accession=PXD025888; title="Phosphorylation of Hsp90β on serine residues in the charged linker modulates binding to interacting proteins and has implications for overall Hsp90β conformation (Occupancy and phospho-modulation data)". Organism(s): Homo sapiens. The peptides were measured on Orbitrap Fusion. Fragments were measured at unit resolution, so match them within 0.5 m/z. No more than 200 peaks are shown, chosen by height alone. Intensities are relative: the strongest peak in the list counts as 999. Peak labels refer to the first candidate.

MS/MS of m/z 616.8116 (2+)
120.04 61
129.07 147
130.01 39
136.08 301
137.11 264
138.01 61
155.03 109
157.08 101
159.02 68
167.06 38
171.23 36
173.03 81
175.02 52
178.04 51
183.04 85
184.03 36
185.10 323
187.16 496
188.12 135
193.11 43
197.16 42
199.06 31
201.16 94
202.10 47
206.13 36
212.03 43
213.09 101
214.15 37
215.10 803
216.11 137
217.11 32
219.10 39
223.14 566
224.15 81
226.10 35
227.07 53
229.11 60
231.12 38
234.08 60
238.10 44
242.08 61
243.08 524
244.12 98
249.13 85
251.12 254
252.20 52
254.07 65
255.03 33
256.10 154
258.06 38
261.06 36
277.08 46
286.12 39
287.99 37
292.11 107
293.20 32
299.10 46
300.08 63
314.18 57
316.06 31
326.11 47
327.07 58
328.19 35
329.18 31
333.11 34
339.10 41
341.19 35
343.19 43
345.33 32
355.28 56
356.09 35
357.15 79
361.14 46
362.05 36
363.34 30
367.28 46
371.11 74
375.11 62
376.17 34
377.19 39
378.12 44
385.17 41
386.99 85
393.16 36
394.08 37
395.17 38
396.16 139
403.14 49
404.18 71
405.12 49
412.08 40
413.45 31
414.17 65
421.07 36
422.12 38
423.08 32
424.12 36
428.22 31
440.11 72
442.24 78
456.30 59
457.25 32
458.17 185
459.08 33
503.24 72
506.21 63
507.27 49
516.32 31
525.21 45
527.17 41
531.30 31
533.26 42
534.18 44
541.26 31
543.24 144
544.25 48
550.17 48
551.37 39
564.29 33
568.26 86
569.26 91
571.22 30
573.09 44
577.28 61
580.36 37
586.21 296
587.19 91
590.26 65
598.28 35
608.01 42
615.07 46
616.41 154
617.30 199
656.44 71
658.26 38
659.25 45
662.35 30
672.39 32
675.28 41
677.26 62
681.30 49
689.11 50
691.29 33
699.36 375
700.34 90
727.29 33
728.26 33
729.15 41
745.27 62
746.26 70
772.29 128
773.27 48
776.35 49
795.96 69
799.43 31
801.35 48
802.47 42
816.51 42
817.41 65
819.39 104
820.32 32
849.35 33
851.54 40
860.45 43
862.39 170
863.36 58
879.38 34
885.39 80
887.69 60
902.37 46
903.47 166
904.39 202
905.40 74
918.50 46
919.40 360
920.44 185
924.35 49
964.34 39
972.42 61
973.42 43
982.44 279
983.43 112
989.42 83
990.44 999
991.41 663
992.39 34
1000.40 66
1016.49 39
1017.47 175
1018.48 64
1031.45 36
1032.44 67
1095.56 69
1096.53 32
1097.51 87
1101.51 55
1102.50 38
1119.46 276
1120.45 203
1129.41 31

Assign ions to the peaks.
y1+ = 185.10; y2+ = 300.08; y3+ = 357.15; y4+ = 458.17; y5+ = 586.21; y6+ = 699.36; y7+ = 862.39; y8+ = 919.40; y9+ = 990.44; y10+ = 1119.46; b2+ = 243.08; b3+ = 314.18; b4+ = 371.11; b5+ = 534.18; y5-H2O+ = 568.26; y5-NH3+ = 569.26; y6-H2O+ = 681.30; y9-H2O+ = 972.42; y10-H2O+ = 1101.51; b10-NH3+ = 1031.45; a2+ = 215.10; a3+ = 286.12; a4+ = 343.19; imm Y = 136.08; y4+ 13C = 459.08; y5+ 13C = 587.19; y6+ 13C = 700.34; y7+ 13C = 863.36; y8+ 13C = 920.44; y9+ 13C = 991.41; y10+ 13C = 1120.45

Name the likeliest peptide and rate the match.
1. IEAGYIQTGDR[Label:13C(6)15N(4)] - 0.99

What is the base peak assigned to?
The peak at m/z 990.44 is assigned to y9+, which represents the last 9 residues (AGYIQTGDR), charge 1+.

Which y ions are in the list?
y1, y2, y3, y4, y5, y6, y7, y8, y9 and y10.